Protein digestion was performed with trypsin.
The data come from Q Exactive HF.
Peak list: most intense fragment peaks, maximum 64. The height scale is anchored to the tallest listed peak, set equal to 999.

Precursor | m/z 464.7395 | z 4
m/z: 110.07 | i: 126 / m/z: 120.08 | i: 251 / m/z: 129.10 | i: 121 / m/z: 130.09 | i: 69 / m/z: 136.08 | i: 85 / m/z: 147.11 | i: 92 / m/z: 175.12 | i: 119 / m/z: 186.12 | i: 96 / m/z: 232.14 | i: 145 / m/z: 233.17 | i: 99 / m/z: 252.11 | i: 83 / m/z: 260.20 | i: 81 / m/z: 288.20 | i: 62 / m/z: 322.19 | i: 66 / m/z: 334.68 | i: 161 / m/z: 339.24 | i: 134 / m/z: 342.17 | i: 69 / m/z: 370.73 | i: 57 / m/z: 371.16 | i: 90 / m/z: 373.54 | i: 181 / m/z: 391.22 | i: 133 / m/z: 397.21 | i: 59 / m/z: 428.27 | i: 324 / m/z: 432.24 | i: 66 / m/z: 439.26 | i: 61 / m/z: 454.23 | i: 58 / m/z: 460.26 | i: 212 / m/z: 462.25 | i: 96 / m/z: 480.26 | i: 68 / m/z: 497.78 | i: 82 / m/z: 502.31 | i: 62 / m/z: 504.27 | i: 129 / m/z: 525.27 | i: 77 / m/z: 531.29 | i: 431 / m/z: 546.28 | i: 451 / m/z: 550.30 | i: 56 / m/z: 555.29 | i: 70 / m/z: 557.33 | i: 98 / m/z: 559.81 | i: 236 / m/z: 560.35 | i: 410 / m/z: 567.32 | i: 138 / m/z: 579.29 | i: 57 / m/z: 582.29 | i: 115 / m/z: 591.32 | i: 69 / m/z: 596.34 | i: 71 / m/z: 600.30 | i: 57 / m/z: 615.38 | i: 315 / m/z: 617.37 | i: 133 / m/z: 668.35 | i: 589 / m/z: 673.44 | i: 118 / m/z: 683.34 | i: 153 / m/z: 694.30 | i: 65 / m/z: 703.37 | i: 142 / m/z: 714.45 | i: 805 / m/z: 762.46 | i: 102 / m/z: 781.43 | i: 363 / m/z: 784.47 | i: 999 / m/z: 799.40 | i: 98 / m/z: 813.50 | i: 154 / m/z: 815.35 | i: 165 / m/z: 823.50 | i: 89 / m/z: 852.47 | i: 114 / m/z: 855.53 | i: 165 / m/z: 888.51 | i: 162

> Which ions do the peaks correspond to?
668.35 [y6+]; 546.28 [y11-H2O++]; 531.29 [y5+]; 781.43 [y7+]; 120.08 [Imm-F]; 460.26 [y4+]; 334.68 [y6++]; 232.14 [y2+]; 391.22 [y7++]; 110.07 [Imm-H]; 175.12 [y1+]; 582.29 [b6-H2O+]; 852.47 [y8+]; 462.25 [y9++]; 497.78 [y10++]; 525.27 [b5-H2O+]; 555.29 [y11++]; 322.19 [internal ALH]; 454.23 [b4-H2O+]; 600.30 [b6+]

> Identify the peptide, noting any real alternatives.
#1 EKVDAGFDAAALHALDGR, very strong

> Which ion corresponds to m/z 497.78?
Assignment for m/z 497.78: y10++, i.e. the last 10 residues (AAALHALDGR), charge 2+.

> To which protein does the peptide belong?
Transmembrane protein (TGVEG_213910, V4ZEL4, Toxoplasma gondii), residues 262 to 279 (shared; other genes: 1).